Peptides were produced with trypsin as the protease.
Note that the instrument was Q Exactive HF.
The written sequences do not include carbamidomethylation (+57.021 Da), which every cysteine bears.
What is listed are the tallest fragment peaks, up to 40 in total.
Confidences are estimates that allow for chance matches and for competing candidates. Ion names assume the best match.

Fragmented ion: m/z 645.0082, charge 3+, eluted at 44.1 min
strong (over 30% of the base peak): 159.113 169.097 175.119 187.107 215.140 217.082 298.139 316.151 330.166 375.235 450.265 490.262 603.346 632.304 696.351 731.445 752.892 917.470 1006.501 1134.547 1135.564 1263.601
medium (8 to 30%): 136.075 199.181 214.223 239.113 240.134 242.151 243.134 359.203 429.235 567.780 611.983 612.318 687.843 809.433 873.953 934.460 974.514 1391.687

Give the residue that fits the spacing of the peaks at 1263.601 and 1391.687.
Difference 128.086, in line with lysine (K) (residue mass 128.095).

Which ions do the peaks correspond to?
175.119 (y1), 375.235 (y3), 490.262 (y4), 603.346 (y5), 731.445 (y6), 974.514 (y8), 1134.547 (y9), 567.780 (y9^2), 1263.601 (y10), 632.304 (y10^2), 1391.687 (y11), 696.351 (y11^2), 752.892 (y12^2), 809.433 (y13^2), 873.953 (y14^2), 917.470 (y15^2), 611.983 (y15^3), 187.107 (b2), 316.151 (b3), 429.235 (b4), 687.843 (y11-NH3^2), 169.097 (b2-H2O), 298.139 (b3-H2O), 159.113 (a2), 215.140 (int. EL-CO), 217.082 (int. SE), 243.134 (int. EL), 330.166 (int. SEL), 612.318 (y15^3 isotope)

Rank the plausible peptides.
VSELIKECNEKLDSLR 99%